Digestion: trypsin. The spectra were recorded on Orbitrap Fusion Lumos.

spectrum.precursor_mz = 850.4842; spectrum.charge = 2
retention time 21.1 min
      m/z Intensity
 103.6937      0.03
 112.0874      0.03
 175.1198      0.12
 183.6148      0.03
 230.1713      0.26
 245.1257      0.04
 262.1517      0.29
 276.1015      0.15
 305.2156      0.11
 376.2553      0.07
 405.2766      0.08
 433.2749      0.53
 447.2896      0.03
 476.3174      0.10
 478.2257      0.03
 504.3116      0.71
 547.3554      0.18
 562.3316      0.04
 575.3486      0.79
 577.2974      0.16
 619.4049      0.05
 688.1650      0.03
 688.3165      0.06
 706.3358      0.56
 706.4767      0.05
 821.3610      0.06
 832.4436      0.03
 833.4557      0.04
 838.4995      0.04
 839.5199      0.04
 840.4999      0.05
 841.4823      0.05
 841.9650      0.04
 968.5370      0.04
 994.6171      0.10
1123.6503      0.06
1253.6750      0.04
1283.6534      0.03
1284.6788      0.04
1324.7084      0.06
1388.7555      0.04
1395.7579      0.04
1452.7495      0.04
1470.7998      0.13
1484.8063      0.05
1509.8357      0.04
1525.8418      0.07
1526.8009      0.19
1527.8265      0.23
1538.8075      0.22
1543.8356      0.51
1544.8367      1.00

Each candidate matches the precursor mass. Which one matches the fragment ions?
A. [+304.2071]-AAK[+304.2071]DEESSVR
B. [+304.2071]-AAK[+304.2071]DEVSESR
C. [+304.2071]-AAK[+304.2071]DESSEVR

The answer is B.

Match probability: 0.99
Ions assigned: {"y1": 175.12, "y2": 262.15, "y4": 478.23, "y5": 577.30, "y6": 706.34, "y7": 821.36, "y8": 1253.68, "y9": 1324.71, "b1": 376.26, "b2": 447.29, "b4": 994.62, "b5": 1123.65, "b5^2": 562.33, "b9": 1525.84, "y2-NH3": 245.13, "y6-H2O": 688.32, "parent-H2O^2": 841.48, "parent-NH3^2": 841.97, "immonium R-NH3": 112.09, "cleaved tag": 305.22}